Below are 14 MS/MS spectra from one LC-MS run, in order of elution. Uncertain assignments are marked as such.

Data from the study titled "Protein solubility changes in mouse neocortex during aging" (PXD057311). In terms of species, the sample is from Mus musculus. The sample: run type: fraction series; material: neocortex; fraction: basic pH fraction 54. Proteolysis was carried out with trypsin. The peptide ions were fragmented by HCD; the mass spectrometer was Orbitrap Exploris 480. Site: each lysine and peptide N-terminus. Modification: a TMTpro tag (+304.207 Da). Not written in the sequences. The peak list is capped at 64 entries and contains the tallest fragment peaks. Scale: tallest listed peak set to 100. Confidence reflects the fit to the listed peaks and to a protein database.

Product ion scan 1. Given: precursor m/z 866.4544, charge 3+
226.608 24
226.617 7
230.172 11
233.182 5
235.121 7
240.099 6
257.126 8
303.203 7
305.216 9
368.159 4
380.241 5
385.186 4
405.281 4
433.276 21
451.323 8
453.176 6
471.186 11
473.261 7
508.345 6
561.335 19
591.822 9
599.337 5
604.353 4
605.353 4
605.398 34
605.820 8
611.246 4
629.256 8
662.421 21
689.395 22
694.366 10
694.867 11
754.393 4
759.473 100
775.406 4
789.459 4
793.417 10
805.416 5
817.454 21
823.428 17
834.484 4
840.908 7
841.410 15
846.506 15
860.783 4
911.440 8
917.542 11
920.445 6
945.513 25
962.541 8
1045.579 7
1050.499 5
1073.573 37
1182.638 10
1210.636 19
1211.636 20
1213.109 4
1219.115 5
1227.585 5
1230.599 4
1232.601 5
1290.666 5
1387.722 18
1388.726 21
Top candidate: QQQQQQHPGGSGDASPGPGK
Reliability: confident, 99%
Alternative assignments: none
Molecular formula: C96[13C]14H175N31[15N]4O37 | Theoretical neutral mass: 2596.3239 Da | Matched intensity: 72% | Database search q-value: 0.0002 | Protein match: Ubiquitin-conjugating enzyme E2Q-like protein 1 (Ube2ql1, E9QMD2) | Residues: 52-71 | Protein's organism: Mus musculus | Residues whose order the peaks leave open: G9-D13
Peak labels:
m/z 451.323: y(1)
m/z 508.345: y(2)
m/z 605.398: y(3)
m/z 303.203: y(3)++
m/z 662.421: y(4)
m/z 759.473: y(5)
m/z 380.241: y(5)++
m/z 846.506: y(6)
m/z 917.542: y(7)
m/z 1290.666: y(12)
m/z 1387.722: y(13)
m/z 694.366: y(13)++
m/z 433.276: b(1)
m/z 561.335: b(2)
m/z 689.395: b(3)
m/z 817.454: b(4)
m/z 945.513: b(5)
m/z 1073.573: b(6)
m/z 1210.636: b(7)
m/z 605.820: b(7)++
m/z 840.908: b(13)++
m/z 405.281: a(1)
m/z 789.459: a(4)
m/z 1045.579: a(6)
m/z 1182.638: a(7)
m/z 860.783: precursor-NH3+++
m/z 235.121: internal HP
m/z 257.126: internal QQ
m/z 385.186: internal QQQ
m/z 471.186: internal PGGSGD
m/z 305.216: whole tag
m/z 694.867: y(13)++ M+1
m/z 1211.636: b(7) M+1
m/z 1388.726: y(13) M+1

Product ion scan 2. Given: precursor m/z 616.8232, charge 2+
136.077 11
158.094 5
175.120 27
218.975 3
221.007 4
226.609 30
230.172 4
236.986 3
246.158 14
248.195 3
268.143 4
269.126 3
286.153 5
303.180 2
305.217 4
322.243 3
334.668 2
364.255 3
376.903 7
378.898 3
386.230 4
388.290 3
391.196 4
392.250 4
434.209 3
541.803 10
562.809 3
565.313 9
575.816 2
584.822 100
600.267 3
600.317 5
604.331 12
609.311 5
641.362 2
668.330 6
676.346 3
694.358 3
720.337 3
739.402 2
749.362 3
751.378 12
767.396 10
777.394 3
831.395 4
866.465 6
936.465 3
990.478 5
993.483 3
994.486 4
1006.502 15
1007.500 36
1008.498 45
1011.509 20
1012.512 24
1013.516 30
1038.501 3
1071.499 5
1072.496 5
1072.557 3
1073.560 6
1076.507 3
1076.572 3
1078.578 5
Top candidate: SM(ox)EYVQR
Reliability: fairly confident, 90%
Alternative assignments: none
Molecular formula: C46[13C]7H86N12[15N]2O17S | Theoretical neutral mass: 1231.6192 Da | Matched intensity: 37% | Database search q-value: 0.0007 | Protein match: Sprouty-related, EVH1 domain-containing protein 1 (Spred1, Q924S8) | Residues: 209-215 | Protein's organism: Mus musculus | Residues whose order the peaks leave open: none
Peak labels:
m/z 175.120: y(1)
m/z 303.180: y(2)
m/z 565.313: y(4)
m/z 694.358: y(5)
m/z 392.250: b(1)
m/z 668.330: b(3)
m/z 831.395: b(4)
m/z 158.094: y(1)-NH3
m/z 286.153: y(2)-NH3
m/z 676.346: y(5)-H2O
m/z 777.394: y(6)-CH4SO
m/z 604.331: b(3)-CH4SO
m/z 767.396: b(4)-CH4SO
m/z 866.465: b(5)-CH4SO
m/z 364.255: a(1)
m/z 584.822: precursor-CH4SO++
m/z 136.077: immonium Y
m/z 305.217: whole tag

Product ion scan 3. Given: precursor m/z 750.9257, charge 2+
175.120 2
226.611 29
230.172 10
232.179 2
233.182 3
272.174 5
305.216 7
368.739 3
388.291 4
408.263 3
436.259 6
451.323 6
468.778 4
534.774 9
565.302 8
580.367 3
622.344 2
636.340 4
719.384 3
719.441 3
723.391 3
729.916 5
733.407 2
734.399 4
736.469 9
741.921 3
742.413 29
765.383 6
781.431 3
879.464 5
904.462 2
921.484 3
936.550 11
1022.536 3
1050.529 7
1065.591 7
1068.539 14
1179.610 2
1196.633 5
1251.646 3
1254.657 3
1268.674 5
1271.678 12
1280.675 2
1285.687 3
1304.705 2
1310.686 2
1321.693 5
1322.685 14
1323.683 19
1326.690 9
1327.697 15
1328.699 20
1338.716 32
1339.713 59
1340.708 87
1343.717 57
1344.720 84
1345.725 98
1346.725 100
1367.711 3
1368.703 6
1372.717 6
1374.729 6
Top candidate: MEAEREK
Reliability: fairly confident, 90%
Alternative assignments: none
Molecular formula: C51[13C]14H111N13[15N]4O20S | Theoretical neutral mass: 1499.8263 Da | Matched intensity: 14% | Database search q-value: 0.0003 | Protein match: Complexin-2 (Cplx2, P84086) | Residues: 55-61 | Protein's organism: Mus musculus | Residues whose order the peaks leave open: none
Peak labels:
m/z 451.323: y(1)
m/z 580.367: y(2)
m/z 736.469: y(3)
m/z 936.550: y(5)
m/z 468.778: y(5)++
m/z 1065.591: y(6)
m/z 436.259: b(1)
m/z 565.302: b(2)
m/z 636.340: b(3)
m/z 765.383: b(4)
m/z 921.484: b(5)
m/z 1050.529: b(6)
m/z 719.441: y(3)-NH3
m/z 904.462: b(5)-NH3
m/z 408.263: a(1)
m/z 1022.536: a(6)
m/z 741.921: precursor-H2O++
m/z 742.413: precursor-NH3++
m/z 305.216: whole tag

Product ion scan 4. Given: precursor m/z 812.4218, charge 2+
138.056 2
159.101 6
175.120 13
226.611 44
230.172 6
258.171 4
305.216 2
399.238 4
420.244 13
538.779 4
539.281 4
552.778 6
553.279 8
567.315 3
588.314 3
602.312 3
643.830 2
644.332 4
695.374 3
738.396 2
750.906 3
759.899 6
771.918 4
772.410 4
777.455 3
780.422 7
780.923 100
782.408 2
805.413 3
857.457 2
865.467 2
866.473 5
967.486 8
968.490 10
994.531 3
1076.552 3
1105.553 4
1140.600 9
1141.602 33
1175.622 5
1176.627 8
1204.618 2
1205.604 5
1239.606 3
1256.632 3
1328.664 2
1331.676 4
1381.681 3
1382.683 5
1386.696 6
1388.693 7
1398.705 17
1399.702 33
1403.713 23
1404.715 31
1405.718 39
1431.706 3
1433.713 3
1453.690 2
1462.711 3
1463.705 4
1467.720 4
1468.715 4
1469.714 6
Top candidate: DFQSGQHVM(ox)VR
Reliability: fairly confident, 90%
Alternative assignments: none
Molecular formula: C63[13C]7H111N19[15N]2O21S | Theoretical neutral mass: 1622.8160 Da | Matched intensity: 14% | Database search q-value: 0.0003 | Protein match: Vesicle-fusing ATPase (Nsf, P46460) | Residues: 28-38 | Protein's organism: Mus musculus | Residues whose order the peaks leave open: G5-Q6, M9-V10
Peak labels:
m/z 175.120: y(1)
m/z 420.244: b(1)
m/z 567.315: b(2)
m/z 695.374: b(3)
m/z 782.408: b(4)
m/z 967.486: b(6)
m/z 552.778: b(7)++
m/z 602.312: b(8)++
m/z 865.467: y(8)-CH4SO
m/z 1140.600: y(10)-CH4SO
m/z 1431.706: b(10)-H2O
m/z 780.422: precursor-CH4SO++
m/z 305.216: whole tag
m/z 553.279: b(7)++ M+1

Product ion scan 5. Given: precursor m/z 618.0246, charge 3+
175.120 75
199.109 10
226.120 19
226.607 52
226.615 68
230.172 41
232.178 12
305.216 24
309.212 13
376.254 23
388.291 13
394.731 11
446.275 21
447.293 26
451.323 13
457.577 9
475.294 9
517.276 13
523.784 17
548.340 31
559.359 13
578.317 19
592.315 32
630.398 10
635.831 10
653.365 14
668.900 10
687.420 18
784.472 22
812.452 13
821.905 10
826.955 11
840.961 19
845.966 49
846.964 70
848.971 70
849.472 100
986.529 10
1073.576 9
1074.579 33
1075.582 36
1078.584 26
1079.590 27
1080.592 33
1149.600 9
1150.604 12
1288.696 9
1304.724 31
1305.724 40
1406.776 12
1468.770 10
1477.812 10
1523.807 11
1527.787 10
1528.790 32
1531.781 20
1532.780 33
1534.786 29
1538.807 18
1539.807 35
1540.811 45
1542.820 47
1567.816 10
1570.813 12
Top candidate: AATPEEKAAAER
Reliability: fairly confident, 90%
Alternative assignments: none
Molecular formula: C67[13C]14H136N18[15N]4O26 | Theoretical neutral mass: 1851.0347 Da | Matched intensity: 17% | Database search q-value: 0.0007 | Protein match: Protein unc-13 homolog A (Unc13a, Q4KUS2) | Residues: 414-425 | Protein's organism: Mus musculus | Residues whose order the peaks leave open: P4-E6, A8-E11
Peak labels:
m/z 175.120: y(1)
m/z 517.276: y(5)
m/z 475.294: y(6)++
m/z 1304.724: y(9)
m/z 376.254: b(1)
m/z 447.293: b(2)
m/z 548.340: b(3)
m/z 305.216: whole tag
m/z 1305.724: y(9) M+1

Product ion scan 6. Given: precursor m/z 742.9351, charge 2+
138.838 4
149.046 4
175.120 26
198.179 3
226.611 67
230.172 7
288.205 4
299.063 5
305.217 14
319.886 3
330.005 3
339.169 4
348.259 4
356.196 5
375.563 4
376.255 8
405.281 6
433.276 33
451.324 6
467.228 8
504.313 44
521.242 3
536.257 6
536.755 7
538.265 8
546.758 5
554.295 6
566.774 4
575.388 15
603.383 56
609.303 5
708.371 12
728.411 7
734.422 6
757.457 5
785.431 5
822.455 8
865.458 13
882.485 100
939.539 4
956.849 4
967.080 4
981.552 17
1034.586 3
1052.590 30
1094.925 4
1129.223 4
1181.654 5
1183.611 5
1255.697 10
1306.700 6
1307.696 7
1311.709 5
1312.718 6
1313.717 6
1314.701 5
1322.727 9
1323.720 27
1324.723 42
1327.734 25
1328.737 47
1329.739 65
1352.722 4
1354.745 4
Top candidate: QAVPGPSQAAVR
Reliability: confident, 99%
Alternative assignments: none
Molecular formula: C58[13C]7H110N18[15N]2O19 | Theoretical neutral mass: 1483.8432 Da | Matched intensity: 47% | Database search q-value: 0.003 | Protein match: DBF4-type zinc finger-containing protein 2 homolog (Zdbf2, Q5SS00) | Residues: 361-372 | Protein's organism: Mus musculus | Residues whose order the peaks leave open: P6-V11
Peak labels:
m/z 175.120: y(1)
m/z 728.411: y(7)
m/z 785.431: y(8)
m/z 882.485: y(9)
m/z 981.552: y(10)
m/z 1052.590: y(11)
m/z 433.276: b(1)
m/z 504.313: b(2)
m/z 603.383: b(3)
m/z 757.457: b(5)
m/z 356.196: y(7)-NH3++
m/z 865.458: y(9)-NH3
m/z 1034.586: y(11)-H2O
m/z 405.281: a(1)
m/z 575.388: a(3)
m/z 734.422: precursor-NH3++
m/z 339.169: internal PGPS
m/z 467.228: internal PGPSQ
m/z 538.265: internal PGPSQA
m/z 554.295: internal PSQAAV
m/z 305.217: whole tag

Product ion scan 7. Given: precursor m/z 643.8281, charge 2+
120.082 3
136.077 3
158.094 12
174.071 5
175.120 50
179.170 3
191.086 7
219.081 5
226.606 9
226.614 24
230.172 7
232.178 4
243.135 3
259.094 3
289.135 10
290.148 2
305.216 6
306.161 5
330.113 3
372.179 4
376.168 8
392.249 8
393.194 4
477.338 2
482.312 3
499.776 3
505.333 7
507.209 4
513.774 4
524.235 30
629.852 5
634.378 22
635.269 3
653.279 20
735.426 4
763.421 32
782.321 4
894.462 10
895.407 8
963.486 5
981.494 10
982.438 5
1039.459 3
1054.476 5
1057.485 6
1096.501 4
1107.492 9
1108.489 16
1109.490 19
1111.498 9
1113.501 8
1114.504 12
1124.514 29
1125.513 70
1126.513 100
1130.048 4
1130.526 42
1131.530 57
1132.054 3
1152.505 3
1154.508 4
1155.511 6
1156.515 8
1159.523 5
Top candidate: SLEEMSMR
Reliability: confident, 99%
Alternative assignments: none
Molecular formula: C46[13C]7H92N12[15N]2O18S2 | Theoretical neutral mass: 1285.6331 Da | Matched intensity: 34% | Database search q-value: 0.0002 | Protein match: Unconventional myosin-XVIIIa (Myo18a, Q9JMH9) | Residues: 35-42 | Protein's organism: Mus musculus | Residues whose order the peaks leave open: none
Peak labels:
m/z 175.120: y(1)
m/z 306.161: y(2)
m/z 393.194: y(3)
m/z 524.235: y(4)
m/z 653.279: y(5)
m/z 782.321: y(6)
m/z 895.407: y(7)
m/z 392.249: b(1)
m/z 505.333: b(2)
m/z 634.378: b(3)
m/z 763.421: b(4)
m/z 894.462: b(5)
m/z 981.494: b(6)
m/z 158.094: y(1)-NH3
m/z 289.135: y(2)-NH3
m/z 376.168: y(3)-NH3
m/z 507.209: y(4)-NH3
m/z 635.269: y(5)-H2O
m/z 963.486: b(6)-H2O
m/z 477.338: a(2)
m/z 735.426: a(4)
m/z 372.179: internal LEE
m/z 305.216: whole tag

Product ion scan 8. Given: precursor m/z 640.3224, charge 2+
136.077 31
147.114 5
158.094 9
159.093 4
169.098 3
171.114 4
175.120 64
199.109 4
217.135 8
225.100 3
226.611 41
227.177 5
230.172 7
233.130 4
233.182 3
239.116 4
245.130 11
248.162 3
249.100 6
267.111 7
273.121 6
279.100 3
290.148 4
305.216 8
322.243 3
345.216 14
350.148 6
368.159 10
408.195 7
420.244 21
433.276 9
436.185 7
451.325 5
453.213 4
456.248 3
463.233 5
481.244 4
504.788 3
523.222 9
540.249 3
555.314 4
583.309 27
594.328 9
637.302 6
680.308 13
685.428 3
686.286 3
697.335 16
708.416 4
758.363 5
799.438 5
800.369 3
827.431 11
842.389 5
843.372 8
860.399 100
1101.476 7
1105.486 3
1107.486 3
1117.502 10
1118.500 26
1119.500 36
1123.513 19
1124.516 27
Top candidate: DYPFYDR
Reliability: confident, 98%
Alternative assignments: none
Molecular formula: C54[13C]7H83N11[15N]2O17 | Theoretical neutral mass: 1278.6205 Da | Matched intensity: 53% | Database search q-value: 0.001 | Protein match: RNA-binding protein 15 (Rbm15, Q0VBL3) | Residues: 331-337 | Protein's organism: Mus musculus | Residues whose order the peaks leave open: P3-F4
Peak labels:
m/z 175.120: y(1)
m/z 290.148: y(2)
m/z 453.213: y(3)
m/z 697.335: y(5)
m/z 860.399: y(6)
m/z 420.244: b(1)
m/z 583.309: b(2)
m/z 827.431: b(4)
m/z 158.094: y(1)-NH3
m/z 273.121: y(2)-NH3
m/z 436.185: y(3)-NH3
m/z 680.308: y(5)-NH3
m/z 842.389: y(6)-H2O
m/z 843.372: y(6)-NH3
m/z 555.314: a(2)
m/z 799.438: a(4)
m/z 217.135: internal PF-CO
m/z 245.130: internal PF
m/z 279.100: internal YD
m/z 408.195: internal YPF
m/z 523.222: internal PFYD
m/z 136.077: immonium Y
m/z 305.216: whole tag

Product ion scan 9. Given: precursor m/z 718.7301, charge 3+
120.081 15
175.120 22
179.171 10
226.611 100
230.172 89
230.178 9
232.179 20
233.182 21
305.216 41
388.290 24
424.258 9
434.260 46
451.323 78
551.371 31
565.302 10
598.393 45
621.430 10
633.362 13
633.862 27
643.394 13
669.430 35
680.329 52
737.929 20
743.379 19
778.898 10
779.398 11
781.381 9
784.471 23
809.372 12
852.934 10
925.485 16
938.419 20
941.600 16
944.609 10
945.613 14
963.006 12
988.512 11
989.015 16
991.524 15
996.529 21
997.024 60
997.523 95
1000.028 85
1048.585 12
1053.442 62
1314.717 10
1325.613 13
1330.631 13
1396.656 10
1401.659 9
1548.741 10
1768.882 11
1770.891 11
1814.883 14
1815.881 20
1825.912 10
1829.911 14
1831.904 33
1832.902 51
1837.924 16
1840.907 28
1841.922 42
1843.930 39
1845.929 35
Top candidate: EMDEEDKAFK
Reliability: confident, 99%
Alternative assignments: none
Molecular formula: C76[13C]21H155N15[15N]6O30S | Theoretical neutral mass: 2153.1496 Da | Matched intensity: 31% | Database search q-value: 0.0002 | Protein match: Translation machinery-associated protein 7 (Tma7, Q8K003) | Residues: 21-30 | Protein's organism: Mus musculus | Residues whose order the peaks leave open: none
Peak labels:
m/z 451.323: y(1)
m/z 598.393: y(2)
m/z 669.430: y(3)
m/z 551.371: y(4)++
m/z 737.929: y(7)++
m/z 434.260: b(1)
m/z 565.302: b(2)
m/z 680.329: b(3)
m/z 809.372: b(4)
m/z 938.419: b(5)
m/z 1053.442: b(6)
m/z 743.379: b(7)++
m/z 778.898: b(8)++
m/z 781.381: a(4)
m/z 120.081: immonium F
m/z 305.216: whole tag
m/z 779.398: b(8)++ M+1

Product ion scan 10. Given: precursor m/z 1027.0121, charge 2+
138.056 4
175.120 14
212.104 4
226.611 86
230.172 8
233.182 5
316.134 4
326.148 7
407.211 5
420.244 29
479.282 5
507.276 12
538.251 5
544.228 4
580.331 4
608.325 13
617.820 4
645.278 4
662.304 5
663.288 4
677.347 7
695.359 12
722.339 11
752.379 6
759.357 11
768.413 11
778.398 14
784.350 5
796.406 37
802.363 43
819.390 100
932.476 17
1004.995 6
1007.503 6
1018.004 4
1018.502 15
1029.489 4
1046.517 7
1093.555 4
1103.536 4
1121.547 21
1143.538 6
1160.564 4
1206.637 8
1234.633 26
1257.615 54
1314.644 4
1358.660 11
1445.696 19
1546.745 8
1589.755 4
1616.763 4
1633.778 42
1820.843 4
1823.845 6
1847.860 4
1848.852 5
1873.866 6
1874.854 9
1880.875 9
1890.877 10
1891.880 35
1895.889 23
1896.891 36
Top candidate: DSTSTPNNLPPSMMTR
Reliability: confident, 99%
Alternative assignments: none
Molecular formula: C78[13C]7H142N22[15N]2O30S2 | Theoretical neutral mass: 2051.9941 Da | Matched intensity: 67% | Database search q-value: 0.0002 | Protein match: MAP/microtubule affinity-regulating kinase 4 (Mark4, Q8CIP4) | Residues: 493-508 | Protein's organism: Mus musculus | Residues whose order the peaks leave open: P11-S12, M14-T15
Peak labels:
m/z 175.120: y(1)
m/z 407.211: y(3)
m/z 538.251: y(4)
m/z 722.339: y(6)
m/z 819.390: y(7)
m/z 932.476: y(8)
m/z 1046.517: y(9)
m/z 1160.564: y(10)
m/z 1257.615: y(11)
m/z 1358.660: y(12)
m/z 1445.696: y(13)
m/z 1546.745: y(14)
m/z 1633.778: y(15)
m/z 420.244: b(1)
m/z 507.276: b(2)
m/z 608.325: b(3)
m/z 695.359: b(4)
m/z 796.406: b(5)
m/z 1007.503: b(7)
m/z 1121.547: b(8)
m/z 1234.633: b(9)
m/z 802.363: y(7)-NH3
m/z 1029.489: y(9)-NH3
m/z 1143.538: y(10)-NH3
m/z 1616.763: y(15)-NH3
m/z 677.347: b(4)-H2O
m/z 778.398: b(5)-H2O
m/z 1103.536: b(8)-H2O
m/z 479.282: a(2)
m/z 580.331: a(3)
m/z 768.413: a(5)
m/z 1093.555: a(8)
m/z 1206.637: a(9)
m/z 1018.004: precursor-H2O++
m/z 1018.502: precursor-NH3++
m/z 212.104: internal PN
m/z 316.134: internal PSM
m/z 326.148: internal PNN
m/z 544.228: internal PPSMM
m/z 645.278: internal PPSMMT

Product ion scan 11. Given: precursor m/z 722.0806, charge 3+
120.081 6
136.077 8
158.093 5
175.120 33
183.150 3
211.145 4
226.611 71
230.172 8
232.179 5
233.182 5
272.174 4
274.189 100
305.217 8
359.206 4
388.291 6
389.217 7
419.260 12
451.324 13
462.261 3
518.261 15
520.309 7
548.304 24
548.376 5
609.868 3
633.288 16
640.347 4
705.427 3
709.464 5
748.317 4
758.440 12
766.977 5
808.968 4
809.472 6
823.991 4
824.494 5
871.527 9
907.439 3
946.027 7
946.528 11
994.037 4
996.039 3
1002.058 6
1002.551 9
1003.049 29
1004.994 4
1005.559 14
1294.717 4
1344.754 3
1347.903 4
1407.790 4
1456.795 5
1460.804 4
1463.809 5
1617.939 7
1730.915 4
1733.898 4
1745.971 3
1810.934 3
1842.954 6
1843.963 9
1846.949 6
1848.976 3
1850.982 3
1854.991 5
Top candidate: NEPLIIKDDEDVR
Reliability: confident, 99%
Alternative assignments: none
Molecular formula: C82[13C]14H160N20[15N]4O31 | Theoretical neutral mass: 2163.2032 Da | Matched intensity: 49% | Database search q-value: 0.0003 | Protein match: Cadherin-8 (Cdh8, P97291) | Residues: 649-661 | Protein's organism: Mus musculus | Residues whose order the peaks leave open: P3-L4, I6-K7
Peak labels:
m/z 175.120: y(1)
m/z 274.189: y(2)
m/z 389.217: y(3)
m/z 518.261: y(4)
m/z 633.288: y(5)
m/z 748.317: y(6)
m/z 808.968: y(11)++
m/z 1745.971: y(12)
m/z 419.260: b(1)
m/z 548.304: b(2)
m/z 758.440: b(4)
m/z 871.527: b(5)
m/z 823.991: b(9)++
m/z 946.027: b(11)++
m/z 158.093: y(1)-NH3
m/z 520.309: a(2)
m/z 183.150: internal PL-CO
m/z 211.145: internal PL
m/z 305.217: whole tag
m/z 809.472: y(11)++ M+1
m/z 824.494: b(9)++ M+1
m/z 946.528: b(11)++ M+1

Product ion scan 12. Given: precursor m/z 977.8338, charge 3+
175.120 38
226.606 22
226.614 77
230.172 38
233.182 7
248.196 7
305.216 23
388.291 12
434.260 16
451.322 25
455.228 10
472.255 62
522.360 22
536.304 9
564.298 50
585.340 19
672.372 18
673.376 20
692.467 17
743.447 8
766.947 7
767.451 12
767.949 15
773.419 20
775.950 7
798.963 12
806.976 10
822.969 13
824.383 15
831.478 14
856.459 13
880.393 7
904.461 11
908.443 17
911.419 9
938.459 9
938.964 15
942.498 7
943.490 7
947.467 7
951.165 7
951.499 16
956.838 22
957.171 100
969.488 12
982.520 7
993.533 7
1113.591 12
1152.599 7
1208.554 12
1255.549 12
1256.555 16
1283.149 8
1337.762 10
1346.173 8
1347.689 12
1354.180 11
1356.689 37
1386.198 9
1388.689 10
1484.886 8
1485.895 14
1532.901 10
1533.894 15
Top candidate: GSDMESTQDQPVKM(ox)TSLPAER
Reliability: leaning, 80%
Alternative assignments: GSDM(ox)ESTQDQPVKMTSLPAER [doubtful, 5%]
These differ only in where the modification sits.
Protein match: Glycylpeptide N-tetradecanoyltransferase 1 (Nmt1, O70310) | Residues: 68-88 | Protein's organism: Mus musculus
Peak labels for the leading candidate:
m/z 175.120: y(1)
m/z 472.255: y(4)
m/z 585.340: y(5)
m/z 672.372: y(6)
m/z 773.419: y(7)
m/z 564.298: b(3)
m/z 824.383: b(5)
m/z 911.419: b(6)
m/z 1255.549: b(9)
m/z 455.228: y(4)-NH3
m/z 856.459: y(8)-CH4SO
m/z 1484.886: y(11)-CH4SO
m/z 536.304: a(3)
m/z 305.216: whole tag
m/z 1256.555: b(9) M+1
m/z 1485.895: y(11)-CH4SO M+1

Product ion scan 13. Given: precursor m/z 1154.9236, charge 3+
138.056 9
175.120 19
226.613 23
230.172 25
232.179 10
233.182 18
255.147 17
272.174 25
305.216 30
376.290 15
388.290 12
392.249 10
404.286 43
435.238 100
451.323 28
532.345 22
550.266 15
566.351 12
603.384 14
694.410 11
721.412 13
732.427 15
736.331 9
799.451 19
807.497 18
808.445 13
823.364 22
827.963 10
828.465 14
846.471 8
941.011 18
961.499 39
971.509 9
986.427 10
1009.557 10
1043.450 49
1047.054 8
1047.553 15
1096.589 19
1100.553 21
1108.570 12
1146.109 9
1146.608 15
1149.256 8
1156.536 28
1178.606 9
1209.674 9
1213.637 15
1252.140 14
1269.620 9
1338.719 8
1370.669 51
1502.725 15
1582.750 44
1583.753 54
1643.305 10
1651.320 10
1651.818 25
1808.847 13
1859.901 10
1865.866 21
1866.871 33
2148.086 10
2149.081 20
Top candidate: VQAENDFGKGPEPDTIIGYSGEDYPR
Reliability: confident, 99%
Alternative assignments: none
Molecular formula: C141[13C]14H234N34[15N]4O51 | Theoretical neutral mass: 3461.7236 Da | Matched intensity: 65% | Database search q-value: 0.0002 | Protein match: Neurofascin (Nfasc, A0A087WPX3) | Residues: 801-826 | Protein's organism: Mus musculus | Residues whose order the peaks leave open: G8-K9, P11-E12, P13-D14, G21-E22
Peak labels:
m/z 175.120: y(1)
m/z 272.174: y(2)
m/z 435.238: y(3)
m/z 550.266: y(4)
m/z 736.331: y(6)
m/z 823.364: y(7)
m/z 986.427: y(8)
m/z 1043.450: y(9)
m/z 1156.536: y(10)
m/z 1269.620: y(11)
m/z 1370.669: y(12)
m/z 1582.750: y(14)
m/z 1808.847: y(16)
m/z 1865.866: y(17)
m/z 404.286: b(1)
m/z 532.345: b(2)
m/z 603.384: b(3)
m/z 732.427: b(4)
m/z 846.471: b(5)
m/z 961.499: b(6)
m/z 1108.570: b(7)
m/z 799.451: b(9)++
m/z 827.963: b(10)++
m/z 941.011: b(12)++
m/z 1047.054: b(14)++
m/z 255.147: y(2)-NH3
m/z 828.465: b(5)-H2O
m/z 376.290: a(1)
m/z 1149.256: precursor-NH3+++
m/z 305.216: whole tag
m/z 1047.553: b(14)++ M+1
m/z 1583.753: y(14) M+1
m/z 1866.871: y(17) M+1

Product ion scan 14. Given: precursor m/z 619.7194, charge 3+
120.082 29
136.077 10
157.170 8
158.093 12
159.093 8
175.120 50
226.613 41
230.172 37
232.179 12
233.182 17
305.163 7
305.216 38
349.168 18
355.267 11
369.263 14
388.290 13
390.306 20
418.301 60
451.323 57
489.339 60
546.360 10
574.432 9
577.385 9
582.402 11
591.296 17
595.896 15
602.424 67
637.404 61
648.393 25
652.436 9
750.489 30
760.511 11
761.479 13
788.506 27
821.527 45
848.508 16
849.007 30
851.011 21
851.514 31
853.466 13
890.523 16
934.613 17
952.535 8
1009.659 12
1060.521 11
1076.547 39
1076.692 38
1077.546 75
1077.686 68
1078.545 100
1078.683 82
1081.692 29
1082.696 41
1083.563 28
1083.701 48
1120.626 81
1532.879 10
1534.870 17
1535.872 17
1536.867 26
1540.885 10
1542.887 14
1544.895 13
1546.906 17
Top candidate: KPAVSVLTMFR
Reliability: fairly confident, 90%
Alternative assignments: none
Molecular formula: C73[13C]14H147N17[15N]4O20S | Theoretical neutral mass: 1856.1203 Da | Matched intensity: 16% | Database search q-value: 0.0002 | Protein match: ATP-dependent translocase ABCB1 (Abcb1a, P21447) | Residues: 30-40 | Protein's organism: Mus musculus | Residues whose order the peaks leave open: P2-A3, T8-F10
Peak labels:
m/z 175.120: y(1)
m/z 853.466: y(7)
m/z 952.535: y(8)
m/z 1120.626: y(10)
m/z 369.263: b(1)++
m/z 546.360: b(5)++
m/z 595.896: b(6)++
m/z 652.436: b(7)++
m/z 158.093: y(1)-NH3
m/z 305.163: y(2)-NH3
m/z 120.082: immonium F
m/z 305.216: whole tag